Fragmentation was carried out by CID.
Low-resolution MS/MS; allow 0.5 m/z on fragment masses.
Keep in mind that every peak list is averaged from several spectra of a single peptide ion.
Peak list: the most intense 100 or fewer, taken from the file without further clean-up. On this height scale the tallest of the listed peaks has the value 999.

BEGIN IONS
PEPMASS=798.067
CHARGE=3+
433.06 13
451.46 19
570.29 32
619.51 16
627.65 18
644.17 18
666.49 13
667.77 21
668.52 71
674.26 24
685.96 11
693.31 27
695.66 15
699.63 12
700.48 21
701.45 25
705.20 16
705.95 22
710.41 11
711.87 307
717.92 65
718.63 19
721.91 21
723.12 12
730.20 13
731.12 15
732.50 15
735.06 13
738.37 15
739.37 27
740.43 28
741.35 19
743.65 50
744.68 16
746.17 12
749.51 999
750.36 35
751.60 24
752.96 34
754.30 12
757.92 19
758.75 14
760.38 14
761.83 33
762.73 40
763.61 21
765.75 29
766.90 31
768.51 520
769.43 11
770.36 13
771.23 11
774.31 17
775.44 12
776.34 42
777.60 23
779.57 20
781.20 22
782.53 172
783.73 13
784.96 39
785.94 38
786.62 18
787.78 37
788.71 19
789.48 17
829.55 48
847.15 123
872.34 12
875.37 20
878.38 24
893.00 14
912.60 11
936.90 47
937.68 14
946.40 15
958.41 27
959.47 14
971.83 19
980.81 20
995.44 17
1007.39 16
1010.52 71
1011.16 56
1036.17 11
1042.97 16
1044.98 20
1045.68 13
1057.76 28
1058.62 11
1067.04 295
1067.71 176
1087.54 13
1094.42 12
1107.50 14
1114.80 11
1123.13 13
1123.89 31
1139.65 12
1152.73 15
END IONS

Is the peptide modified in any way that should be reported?
Yes, it bears an iTRAQ 8-plex tag on the N-terminus and oxidation on M9.

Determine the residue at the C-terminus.
It is alanine (A).

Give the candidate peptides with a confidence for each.
(+304.21)-VDRPADETM(+15.99)VEEPTEIIGA
ID confidence: 99%

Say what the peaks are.
668.52 is b_9++ | 700.48 is y_7 | 782.53 is b_11++ | 829.55 is y_8 | 847.15 is b_12++ | 1010.52 is b_15++ | 1067.04 is b_16++

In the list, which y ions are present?
y7 and y8.